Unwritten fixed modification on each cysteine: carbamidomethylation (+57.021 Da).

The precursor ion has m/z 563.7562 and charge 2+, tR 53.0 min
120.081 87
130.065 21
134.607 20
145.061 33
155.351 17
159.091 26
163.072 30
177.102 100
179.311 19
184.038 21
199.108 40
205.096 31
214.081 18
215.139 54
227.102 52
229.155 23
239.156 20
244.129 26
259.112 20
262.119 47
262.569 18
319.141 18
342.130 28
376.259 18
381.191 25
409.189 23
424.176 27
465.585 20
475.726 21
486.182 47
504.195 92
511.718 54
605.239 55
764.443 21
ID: GFGFITPEDGS (confident, 99%)
Modifications: none; Molecular formula: C51H71N11O18; Theoretical neutral mass: 1125.4979 Da; Precursor error: -0.0 ppm; Explained intensity: 64%; Neutral mass: 1125.498 Da; Peptide ends: one end was not made by the enzyme
Fragment annotation: {"177.10": "a2", "504.20": "y5", "120.08": "immonium F", "605.24": "y6", "215.14": "internal IT", "227.10": "internal PE", "486.18": "y5-H2O", "262.12": "b3", "199.11": "internal TP", "145.06": "y2-H2O", "205.10": "b2", "163.07": "y2", "342.13": "internal PED", "381.19": "a4", "409.19": "b4"}

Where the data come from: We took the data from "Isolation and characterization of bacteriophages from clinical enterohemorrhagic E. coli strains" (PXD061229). The sample: organism: Escherichia phage; strain: phi345; material: CsCl-purified phage particles; shiga toxin gene: stx2a present. Enzymatic digestion was performed using trypsin. How were the spectra acquired? On Orbitrap Fusion Lumos, using HCD.